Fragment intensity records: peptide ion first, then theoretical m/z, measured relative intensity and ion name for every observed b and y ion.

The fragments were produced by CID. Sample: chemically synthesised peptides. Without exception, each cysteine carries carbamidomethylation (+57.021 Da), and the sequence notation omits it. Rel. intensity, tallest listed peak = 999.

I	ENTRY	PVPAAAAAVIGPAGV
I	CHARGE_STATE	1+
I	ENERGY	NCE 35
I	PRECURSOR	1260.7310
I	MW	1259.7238
MZ,Abund,annotation
365.218,20,b4
400.219,10,y5
436.255,40,b5
507.293,60,b6
513.303,30,y6
578.330,100,b7
612.372,20,y7
649.367,410,b8
683.409,20,y8
748.435,869,b9
754.446,20,y9
861.519,999,b10
896.520,20,y11
918.541,829,b11
1015.594,20,b12
1064.610,240,y13
1086.631,240,b13
1143.652,220,b14
//

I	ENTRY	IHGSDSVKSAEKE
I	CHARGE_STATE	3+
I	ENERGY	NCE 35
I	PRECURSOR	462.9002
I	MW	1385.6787
MZ,Abund,annotation
148.060,41,y1
251.150,342,b2
276.155,55,y2
282.137,14,y5(2+)
346.185,68,y6(2+)
395.204,14,b4
395.719,27,y7(2+)
405.198,41,y3
439.235,315,y8(2+)
476.235,27,y4
491.751,41,b10(2+)
510.231,110,b5
540.264,27,y10(2+)
556.273,137,b11(2+)
563.267,205,y5
568.775,999,y11(2+)
597.263,41,b6
620.320,301,b12(2+)
637.305,192,y12(2+)
691.362,55,y6
696.331,110,b7
1111.538,14,b11
//

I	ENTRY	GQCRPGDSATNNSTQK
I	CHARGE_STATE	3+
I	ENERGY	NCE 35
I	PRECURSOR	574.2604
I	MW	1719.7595
MZ,Abund,annotation
186.087,70,b2
275.171,10,y2
346.118,30,b3
376.219,50,y3
386.164,50,b7(2+)
396.696,110,y7(2+)
429.680,60,b8(2+)
432.215,20,y8(2+)
463.251,70,y4
465.198,360,b9(2+)
475.731,30,y9(2+)
502.219,80,b4
515.722,210,b10(2+)
610.281,90,y12(2+)
629.765,60,b12(2+)
656.293,20,b6
673.281,50,b13(2+)
688.332,90,y13(2+)
691.337,190,y6
723.805,30,b14(2+)
768.347,999,y14(2+)
771.320,80,b7
787.834,110,b15(2+)
792.385,290,y7
858.352,30,b8
863.422,30,y8
929.389,70,b9
950.454,40,y9
//

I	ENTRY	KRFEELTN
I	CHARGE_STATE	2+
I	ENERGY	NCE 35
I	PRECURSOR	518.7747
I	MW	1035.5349
MZ,Abund,annotation
234.108,250,y2
285.203,50,b2
345.682,30,b5(2+)
347.193,40,y3
402.224,140,b6(2+)
432.272,30,b3
452.748,999,b7(2+)
454.727,20,y7(2+)
476.235,50,y4
561.314,130,b4
690.357,210,b5
752.346,30,y6
803.441,529,b6
904.489,230,b7
908.447,50,y7
//

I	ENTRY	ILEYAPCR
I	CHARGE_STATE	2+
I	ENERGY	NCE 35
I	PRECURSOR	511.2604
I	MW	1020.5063
MZ,Abund,annotation
227.175,400,b2
335.150,10,y2
356.218,230,b3
398.176,40,y6(2+)
432.202,639,y3
454.718,50,y7(2+)
503.239,430,y4
519.281,50,b4
590.318,370,b5
666.303,470,y5
687.371,10,b6
795.345,999,y6
847.402,10,b7
908.429,50,y7
//

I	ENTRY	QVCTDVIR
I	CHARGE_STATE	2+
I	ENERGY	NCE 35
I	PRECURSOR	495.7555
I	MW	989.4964
MZ,Abund,annotation
175.119,350,y1
228.134,160,b2
288.203,749,y2
382.192,999,y6(2+)
387.271,470,y3
388.165,110,b3
431.726,100,y7(2+)
489.213,50,b4
502.298,529,y4
603.346,949,y5
604.240,260,b5
703.308,20,b6
763.377,769,y6
816.392,60,b7
862.445,30,y7
//

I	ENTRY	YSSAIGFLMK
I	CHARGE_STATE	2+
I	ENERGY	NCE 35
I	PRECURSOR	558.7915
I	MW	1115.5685
MZ,Abund,annotation
251.103,243,b2
278.153,54,y2
338.135,13,b3
354.709,27,y6(2+)
391.237,257,y3
409.172,95,b4
433.744,40,y8(2+)
477.260,40,y9(2+)
522.256,310,b5
538.306,135,y4
579.277,40,b6
595.327,904,y5
708.411,459,y6
726.346,40,b7
779.448,175,y7
839.430,40,b8
866.480,999,y8
953.512,149,y9
970.470,81,b9
//

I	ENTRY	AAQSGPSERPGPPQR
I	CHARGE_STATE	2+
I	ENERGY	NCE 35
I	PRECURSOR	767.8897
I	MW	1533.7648
MZ,Abund,annotation
271.140,10,b3
358.172,20,b4
400.230,20,y3
404.233,70,y7(2+)
415.194,10,b5
497.283,140,y4
554.305,60,y5
560.797,90,y10(2+)
568.278,20,b12(2+)
589.307,110,y11(2+)
616.805,10,b13(2+)
632.823,110,y12(2+)
651.357,999,y6
696.853,50,y13(2+)
728.321,80,b8
732.371,30,y14(2+)
807.458,220,y7
884.422,410,b9
1038.496,100,b11
1135.549,20,b12
1177.607,10,y11
1264.639,20,y12
1360.660,150,b14
//

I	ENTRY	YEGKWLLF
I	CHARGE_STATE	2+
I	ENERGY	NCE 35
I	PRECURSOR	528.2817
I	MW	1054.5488
MZ,Abund,annotation
166.086,532,y1
279.170,226,y2
293.113,516,b2
332.658,16,b5(2+)
350.135,48,b3
382.229,97,y6(2+)
389.200,32,b6(2+)
392.254,16,y3
445.742,677,b7(2+)
446.750,193,y7(2+)
478.230,97,b4
578.334,81,y4
706.429,32,y5
763.450,999,y6
777.393,242,b6
890.477,935,b7
892.493,242,y7
//

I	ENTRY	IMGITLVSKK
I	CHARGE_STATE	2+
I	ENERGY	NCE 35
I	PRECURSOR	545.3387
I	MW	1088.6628
MZ,Abund,annotation
245.132,130,b2
302.153,130,b3
362.240,70,y3
394.766,10,y7(2+)
415.237,50,b4
423.276,290,y8(2+)
461.308,70,y4
472.286,20,b9(2+)
488.797,490,y9(2+)
516.285,30,b5
574.392,80,y5
629.369,20,b6
675.440,460,y6
728.438,30,b7
788.524,60,y7
815.470,10,b8
845.545,999,y8
943.565,30,b9
976.586,120,y9
//

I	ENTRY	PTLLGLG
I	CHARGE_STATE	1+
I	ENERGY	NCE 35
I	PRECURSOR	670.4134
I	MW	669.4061
MZ,Abund,annotation
312.192,110,b3
359.229,30,y4
425.276,210,b4
472.313,50,y5
482.297,210,b5
595.381,999,b6
//

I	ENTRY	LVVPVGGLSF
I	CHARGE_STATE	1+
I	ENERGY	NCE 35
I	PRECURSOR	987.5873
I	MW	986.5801
MZ,Abund,annotation
480.245,20,y5
508.349,30,b5
565.371,30,b6
622.392,40,b7
676.366,999,y7
735.476,300,b8
775.435,270,y8
822.508,190,b9
874.503,20,y9
//

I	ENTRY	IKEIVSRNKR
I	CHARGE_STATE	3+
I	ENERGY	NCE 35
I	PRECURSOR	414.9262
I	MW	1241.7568
MZ,Abund,annotation
175.119,30,y1
242.186,30,b2
371.229,60,b3
380.233,30,y6(2+)
436.775,70,y7(2+)
501.296,999,y8(2+)
534.830,40,b9(2+)
565.344,190,y9(2+)
//

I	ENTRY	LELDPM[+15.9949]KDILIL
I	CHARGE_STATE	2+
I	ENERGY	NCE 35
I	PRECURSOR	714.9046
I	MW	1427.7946
MZ,Abund,annotation
243.134,20,b2
245.186,60,y2
356.218,20,b3
358.270,20,y3
471.245,80,b4
479.731,10,b8(2+)
536.273,220,b9(2+)
568.298,10,b5
592.815,959,b10(2+)
649.357,999,b11(2+)
843.428,20,b7
958.564,40,y8
1071.539,130,b9
1184.623,390,b10
//